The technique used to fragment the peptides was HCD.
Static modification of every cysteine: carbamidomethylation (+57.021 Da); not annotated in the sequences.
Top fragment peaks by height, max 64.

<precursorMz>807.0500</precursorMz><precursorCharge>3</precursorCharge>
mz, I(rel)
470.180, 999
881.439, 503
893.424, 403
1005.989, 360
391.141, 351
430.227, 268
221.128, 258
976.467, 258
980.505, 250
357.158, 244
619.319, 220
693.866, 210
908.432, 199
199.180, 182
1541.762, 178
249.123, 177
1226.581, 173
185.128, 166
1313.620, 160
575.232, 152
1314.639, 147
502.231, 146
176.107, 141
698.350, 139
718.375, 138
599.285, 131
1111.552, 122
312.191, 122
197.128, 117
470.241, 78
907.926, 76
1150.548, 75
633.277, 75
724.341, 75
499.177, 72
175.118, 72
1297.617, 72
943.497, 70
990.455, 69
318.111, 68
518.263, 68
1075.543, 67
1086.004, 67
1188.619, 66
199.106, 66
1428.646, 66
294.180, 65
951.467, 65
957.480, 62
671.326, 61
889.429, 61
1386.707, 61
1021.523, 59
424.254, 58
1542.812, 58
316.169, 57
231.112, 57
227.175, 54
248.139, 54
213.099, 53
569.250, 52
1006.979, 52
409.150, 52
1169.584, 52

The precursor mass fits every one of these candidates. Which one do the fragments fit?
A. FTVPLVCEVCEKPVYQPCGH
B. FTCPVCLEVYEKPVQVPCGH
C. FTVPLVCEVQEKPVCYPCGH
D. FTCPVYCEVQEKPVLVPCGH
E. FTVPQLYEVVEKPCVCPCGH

Answer: B
b and y ions that find a matching peak: 4 for A, 14 for B, 4 for C, 9 for D and 4 for E.

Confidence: 99%
Matched peaks:
213.099 → y2
470.180 → y4
569.250 → y5
893.424 → y8
1021.523 → y9
1150.548 → y10
1313.620 → y11
1541.762 → y13
907.926 → y15++
957.480 → y16++
1005.989 → y17++
1086.004 → y18++
724.341 → y18+++
249.123 → b2
409.150 → b3
698.350 → y12-NH3++
231.112 → b2-H2O
391.141 → b3-H2O
221.128 → a2
357.158 → internal CPV
424.254 → internal PVQV
470.241 → internal PVCL
502.231 → internal VCLE
518.263 → internal YEKP
599.285 → internal PVCLE